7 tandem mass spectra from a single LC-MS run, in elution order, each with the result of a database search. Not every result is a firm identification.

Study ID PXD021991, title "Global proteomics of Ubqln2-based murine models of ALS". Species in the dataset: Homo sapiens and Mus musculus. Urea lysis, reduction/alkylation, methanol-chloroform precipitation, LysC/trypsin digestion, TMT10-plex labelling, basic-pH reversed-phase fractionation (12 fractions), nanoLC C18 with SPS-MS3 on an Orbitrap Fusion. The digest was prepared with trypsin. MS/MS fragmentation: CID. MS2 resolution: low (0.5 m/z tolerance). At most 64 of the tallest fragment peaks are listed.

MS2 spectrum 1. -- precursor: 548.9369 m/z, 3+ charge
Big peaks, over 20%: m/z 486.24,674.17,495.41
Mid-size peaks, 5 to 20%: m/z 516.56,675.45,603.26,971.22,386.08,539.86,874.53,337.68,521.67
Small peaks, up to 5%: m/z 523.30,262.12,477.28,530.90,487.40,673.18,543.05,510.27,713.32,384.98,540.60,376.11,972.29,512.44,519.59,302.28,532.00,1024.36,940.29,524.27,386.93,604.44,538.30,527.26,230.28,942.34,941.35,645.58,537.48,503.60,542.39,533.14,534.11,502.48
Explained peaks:
| m/z | ion |
|---|---|
| 262.12 | y5++ |
| 386.08 | b7++ |
| 477.28 | y9-H2O++ |
| 486.24 | y9++ |
| 516.56 | p-H3PO4+++ |
| 521.67 | y10++ |
| 523.30 | y5 |
| 524.27 | y5 13C |
| 543.05 | p-H2O+++ |
| 603.26 | b5 |
| 604.44 | b5 13C |
| 673.18 | y6-NH3 |
| 674.17 | b6 |
| 874.53 | y8 |
| 971.22 | y9 |
| 972.29 | y9 13C |
Best candidate: [+229.1629]-GSSAAAPPSS[+79.9663]PPPGR (0.80) / [+229.1629]-GSSAAAPPS[+79.9663]SPPPGR (0.05)
Protein: Serine/threonine-protein kinase 32C (Stk32c, Q8QZV4); Precursor neutral mass: 1643.789 Da

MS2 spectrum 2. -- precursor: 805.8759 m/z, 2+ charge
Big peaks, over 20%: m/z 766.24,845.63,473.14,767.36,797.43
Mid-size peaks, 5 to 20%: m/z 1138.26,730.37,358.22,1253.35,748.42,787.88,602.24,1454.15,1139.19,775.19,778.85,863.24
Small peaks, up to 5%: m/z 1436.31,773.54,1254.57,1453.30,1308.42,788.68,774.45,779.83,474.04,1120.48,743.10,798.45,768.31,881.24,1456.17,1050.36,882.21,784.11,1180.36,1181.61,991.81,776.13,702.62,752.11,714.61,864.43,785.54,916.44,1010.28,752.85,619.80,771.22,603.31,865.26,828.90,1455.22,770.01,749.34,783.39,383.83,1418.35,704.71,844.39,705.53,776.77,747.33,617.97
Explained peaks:
| m/z | ion |
|---|---|
| 358.22 | b1 |
| 473.14 | b2 |
| 474.04 | b2 13C |
| 602.24 | b3 |
| 603.31 | b3 13C |
| 730.37 | b4 |
| 766.24 | y6 |
| 767.36 | y6 13C |
| 845.63 | b5 |
| 863.24 | y7-H2O |
| 864.43 | y7-H2O 13C |
| 881.24 | y7 |
| 1120.48 | y9-H2O |
| 1138.26 | y9 |
| 1139.19 | y9 13C |
| 1180.36 | b8 |
| 1253.35 | y10 |
| 1308.42 | b9 |
Best candidate: [+229.1629]-QDEQN[+0.9840]GFMQQR (0.95)
PTMs: a TMT 6/10/11-plex tag on the N-terminus and deamidation on N5; Theoretical neutral mass: 1609.7358 Da; Protein: Protein piccolo (Pclo, Q9QYX7); Precursor neutral mass: 1609.737 Da; Residues the ladder does not order: G6-M8, Q10-R11

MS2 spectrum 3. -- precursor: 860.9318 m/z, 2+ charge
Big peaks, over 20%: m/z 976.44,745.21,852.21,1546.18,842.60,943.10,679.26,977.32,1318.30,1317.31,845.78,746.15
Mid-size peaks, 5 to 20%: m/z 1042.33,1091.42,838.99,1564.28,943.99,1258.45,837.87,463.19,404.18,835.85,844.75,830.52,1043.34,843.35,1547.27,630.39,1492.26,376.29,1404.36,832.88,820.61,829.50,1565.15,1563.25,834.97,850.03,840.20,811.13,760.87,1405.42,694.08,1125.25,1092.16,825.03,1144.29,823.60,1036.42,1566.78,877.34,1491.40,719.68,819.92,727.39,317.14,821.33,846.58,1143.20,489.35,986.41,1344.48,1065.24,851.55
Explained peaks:
| m/z | ion |
|---|---|
| 317.14 | b1 |
| 376.29 | y3 or a2 |
| 404.18 | b2 |
| 463.19 | y4 |
| 630.39 | b4 |
| 679.26 | y6 |
| 727.39 | b5-H2O |
| 745.21 | b5 |
| 746.15 | b5 13C |
| 852.21 | p-H2O++ |
| 877.34 | y8 |
| 976.44 | y9 |
| 977.32 | y9 13C |
| 1042.33 | b8 |
| 1043.34 | b8 13C |
| 1091.42 | y10 |
| 1258.45 | b10 |
| 1317.31 | y12 |
| 1404.36 | y13 |
| 1405.42 | y13 13C |
Best candidate: [+229.1629]-SSPEDVVVTN[+0.9840]SSNR (0.98)
PTMs: a TMT 6/10/11-plex tag on the N-terminus and deamidation on N10; Theoretical neutral mass: 1719.8478 Da; Protein: Ankyrin-2 (Ank2, Q8C8R3); Precursor neutral mass: 1719.849 Da; Residues the ladder does not order: P3-E4, T9-N10, S11-R14

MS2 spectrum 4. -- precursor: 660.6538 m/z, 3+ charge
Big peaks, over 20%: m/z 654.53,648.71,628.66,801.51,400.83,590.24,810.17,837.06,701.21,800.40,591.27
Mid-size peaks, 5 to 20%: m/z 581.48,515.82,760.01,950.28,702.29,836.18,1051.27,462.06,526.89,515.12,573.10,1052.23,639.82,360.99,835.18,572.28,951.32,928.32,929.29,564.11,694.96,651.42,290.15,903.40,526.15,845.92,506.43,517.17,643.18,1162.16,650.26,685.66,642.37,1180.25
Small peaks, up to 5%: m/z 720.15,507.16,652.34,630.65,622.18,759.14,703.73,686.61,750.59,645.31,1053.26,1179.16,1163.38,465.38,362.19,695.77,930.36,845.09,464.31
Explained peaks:
| m/z | ion |
|---|---|
| 290.15 | y2 |
| 360.99 | y3 |
| 400.83 | b6++ |
| 462.06 | y4 |
| 515.12 | b8++ |
| 526.15 | y9++ |
| 573.10 | y5-H2O or b9++ |
| 590.24 | y10++ |
| 639.82 | y11++ |
| 654.53 | p-H2O+++ |
| 685.66 | b11-H2O++ |
| 694.96 | b11++ |
| 701.21 | b5 |
| 720.15 | y6 |
| 759.14 | b12++ |
| 800.40 | b6 |
| 835.18 | y7 |
| 928.32 | b7 |
| 950.28 | y8 |
| 951.32 | y8 13C |
| 1051.27 | y9 |
| 1052.23 | y9 13C |
| 1179.16 | y10 |
Best candidate: [+229.1629]-IVDSGVQTDDEETADR via the M+1 peak (0.99)
PTMs: a TMT 6/10/11-plex tag on the N-terminus; Theoretical neutral mass: 1977.9330 Da; Protein: Protein piccolo (Pclo, Q9QYX7); Precursor neutral mass: 1978.940 Da (M+1 peak); Residues the ladder does not order: I1-G5, D15-R16

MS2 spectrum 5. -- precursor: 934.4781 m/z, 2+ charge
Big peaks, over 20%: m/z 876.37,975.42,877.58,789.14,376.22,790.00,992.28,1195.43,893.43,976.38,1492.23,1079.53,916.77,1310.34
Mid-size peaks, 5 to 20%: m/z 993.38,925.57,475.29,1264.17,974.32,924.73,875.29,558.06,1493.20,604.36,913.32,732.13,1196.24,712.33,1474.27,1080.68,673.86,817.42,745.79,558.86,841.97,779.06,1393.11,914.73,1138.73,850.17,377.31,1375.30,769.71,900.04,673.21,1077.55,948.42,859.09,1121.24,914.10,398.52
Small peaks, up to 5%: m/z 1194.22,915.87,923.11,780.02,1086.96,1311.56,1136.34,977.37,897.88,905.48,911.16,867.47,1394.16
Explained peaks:
| m/z | ion |
|---|---|
| 376.22 | y1 |
| 377.31 | y1 13C |
| 475.29 | y2 |
| 558.06 | b5 |
| 604.36 | y3 |
| 673.21 | b6 |
| 712.33 | y11++ or b7-H2O |
| 732.13 | y4 |
| 769.71 | y12++ |
| 789.14 | y5 |
| 875.29 | b8-H2O |
| 876.37 | y6 |
| 893.43 | b8 |
| 925.57 | p-H2O++ |
| 974.32 | b9-H2O |
| 975.42 | y7 |
| 976.38 | y7 13C |
| 992.28 | b9 |
| 993.38 | b9 13C |
| 1079.53 | b10 |
| 1080.68 | b10 13C |
| 1136.34 | b11 |
| 1195.43 | y9 |
| 1196.24 | y9 13C |
| 1264.17 | b12 |
| 1310.34 | y10 |
Best candidate: TDLDLDGYVSGQEVK[+229.1629] (0.99)
PTMs: a TMT 6/10/11-plex tag on K15; Theoretical neutral mass: 1866.9414 Da; Precursor neutral mass: 1866.942 Da; Residues the ladder does not order: T1-L3, D4-L5, G7-Y8

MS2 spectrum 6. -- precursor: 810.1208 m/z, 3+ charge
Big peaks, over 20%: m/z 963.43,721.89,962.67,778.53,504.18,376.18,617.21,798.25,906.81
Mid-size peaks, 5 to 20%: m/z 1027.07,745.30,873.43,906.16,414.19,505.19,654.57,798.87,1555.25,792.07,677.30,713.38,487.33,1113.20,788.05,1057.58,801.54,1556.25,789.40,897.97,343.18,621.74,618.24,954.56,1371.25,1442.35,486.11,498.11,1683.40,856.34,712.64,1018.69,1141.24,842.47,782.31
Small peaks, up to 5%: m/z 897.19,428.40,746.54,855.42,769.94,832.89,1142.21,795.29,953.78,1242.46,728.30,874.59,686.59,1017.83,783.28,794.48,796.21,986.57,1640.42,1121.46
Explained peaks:
| m/z | ion |
|---|---|
| 343.18 | b1 |
| 376.18 | y1 |
| 414.19 | b2 |
| 504.18 | y2 |
| 505.19 | y2 13C |
| 617.21 | y3 |
| 618.24 | y3 13C |
| 621.74 | b10++ |
| 677.30 | b11-H2O++ |
| 721.89 | b12++ |
| 728.30 | y4-NH3 |
| 745.30 | y4 |
| 778.53 | b13++ |
| 856.34 | y5-NH3 |
| 873.43 | y5 |
| 874.59 | y5 13C |
| 906.81 | b15++ |
| 963.43 | b16++ |
| 986.57 | y6 |
| 1027.07 | b17++ |
| 1057.58 | y7 |
| 1242.46 | b10 |
Best candidate: [+229.1629]-IAPTDQGTQTEALQQLQK[+229.1629] (0.99)
PTMs: a TMT 6/10/11-plex tag on the N-terminus and a TMT 6/10/11-plex tag on K18; Theoretical neutral mass: 2427.3375 Da; Precursor neutral mass: 2427.341 Da; Residues the ladder does not order: P3-T10

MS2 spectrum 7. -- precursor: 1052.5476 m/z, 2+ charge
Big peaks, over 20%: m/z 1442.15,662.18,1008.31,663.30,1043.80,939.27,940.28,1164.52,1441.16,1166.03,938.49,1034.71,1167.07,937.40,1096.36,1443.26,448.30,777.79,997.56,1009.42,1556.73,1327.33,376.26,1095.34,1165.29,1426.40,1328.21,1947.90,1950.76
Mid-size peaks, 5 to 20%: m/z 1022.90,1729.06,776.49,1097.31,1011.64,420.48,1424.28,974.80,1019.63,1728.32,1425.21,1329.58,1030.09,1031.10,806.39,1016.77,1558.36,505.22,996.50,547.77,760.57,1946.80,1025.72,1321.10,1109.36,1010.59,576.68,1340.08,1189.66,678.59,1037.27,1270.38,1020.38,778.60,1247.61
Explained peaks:
| m/z | ion |
|---|---|
| 376.26 | y1 |
| 448.30 | b2 |
| 505.22 | y2 |
| 662.18 | b4 |
| 776.49 | b5 |
| 806.39 | y5 |
| 937.40 | y6 |
| 939.27 | b6 |
| 996.50 | b7 |
| 1008.31 | y7 |
| 1009.42 | y7 13C |
| 1043.80 | p-NH3++ |
| 1095.34 | b8 |
| 1164.52 | y9 |
| 1426.40 | b11 |
| 1556.73 | y12 |
Best candidate: [+229.1629]-AFVDNYGVAMETAEK[+229.1629] via the M+1 peak (0.99)
PTMs: a TMT 6/10/11-plex tag on the N-terminus and a TMT 6/10/11-plex tag on K15; Theoretical neutral mass: 2102.0760 Da; Protein: Breakpoint cluster region protein (Bcr, Q6PAJ1); Precursor neutral mass: 2103.081 Da (M+1 peak); Residues the ladder does not order: A1-F2, T12-A13